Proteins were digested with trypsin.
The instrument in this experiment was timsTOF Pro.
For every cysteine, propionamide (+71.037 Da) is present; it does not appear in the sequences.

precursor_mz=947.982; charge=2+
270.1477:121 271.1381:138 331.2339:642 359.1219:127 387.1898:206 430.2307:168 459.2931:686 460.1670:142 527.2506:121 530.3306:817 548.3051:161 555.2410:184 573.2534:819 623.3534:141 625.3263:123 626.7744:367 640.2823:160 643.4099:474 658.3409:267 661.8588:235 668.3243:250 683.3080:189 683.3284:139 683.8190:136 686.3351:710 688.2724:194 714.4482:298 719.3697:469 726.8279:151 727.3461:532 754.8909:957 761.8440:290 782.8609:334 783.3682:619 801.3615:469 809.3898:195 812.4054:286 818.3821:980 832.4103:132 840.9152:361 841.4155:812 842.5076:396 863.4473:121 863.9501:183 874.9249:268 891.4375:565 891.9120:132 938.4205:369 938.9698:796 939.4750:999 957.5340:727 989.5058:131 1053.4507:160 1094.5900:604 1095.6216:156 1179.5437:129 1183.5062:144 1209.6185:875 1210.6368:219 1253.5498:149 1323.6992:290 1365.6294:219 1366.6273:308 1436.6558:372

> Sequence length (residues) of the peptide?
It contains 18 residues.

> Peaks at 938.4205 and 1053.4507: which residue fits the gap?
The observed gap, 115.0302, agrees with the residue mass of aspartate (D), 115.0269.

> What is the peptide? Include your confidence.
1. ITGDADIDHDQALAQAIK (almost certain, 99%)

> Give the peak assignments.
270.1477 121 unknown
271.1381 138 internal AQA
331.2339 642 y3
359.1219 127 internal GDAD
387.1898 206 b4
430.2307 168 unknown
459.2931 686 y4
460.1670 142 unknown
527.2506 121 unknown
530.3306 817 y5
548.3051 161 unknown
555.2410 184 b6-H2O
573.2534 819 b6
623.3534 141 unknown
625.3263 123 unknown
626.7744 367 b12^2
640.2823 160 unknown
643.4099 474 y6
658.3409 267 a7
661.8588 235 y12^2
668.3243 250 b7-H2O
683.3080 189 b13^2
683.3284 139 unknown
683.8190 136 unknown
686.3351 710 b7
688.2724 194 unknown
714.4482 298 y7
719.3697 469 y13^2
726.8279 151 unknown
727.3461 532 unknown
754.8909 957 y14^2
761.8440 290 unknown
782.8609 334 b15^2
783.3682 619 b15^2 13C
801.3615 469 b8
809.3898 195 b16-H2O^2
812.4054 286 y15^2
818.3821 980 b16^2
832.4103 132 y16-NH3^2
840.9152 361 y16^2
841.4155 812 unknown
842.5076 396 y8
863.4473 121 unknown
863.9501 183 unknown
874.9249 268 b17^2
891.4375 565 y17^2
891.9120 132 unknown
938.4205 369 b9
938.9698 796 parent-H2O^2
939.4750 999 parent-NH3^2
957.5340 727 y9
989.5058 131 unknown
1053.4507 160 b10
1094.5900 604 y10
1095.6216 156 unknown
1179.5437 129 unknown
1183.5062 144 unknown
1209.6185 875 y11
1210.6368 219 unknown
1253.5498 149 unknown
1323.6992 290 unknown
1365.6294 219 b13
1366.6273 308 b13 13C
1436.6558 372 b14

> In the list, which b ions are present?
b4, b6, b7, b8, b9, b10, b12, b13, b14, b15, b16 and b17.

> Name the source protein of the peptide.
Band 4.1-like protein 3 (EPB41L3, Q9Y2J2), residues 1041 to 1058.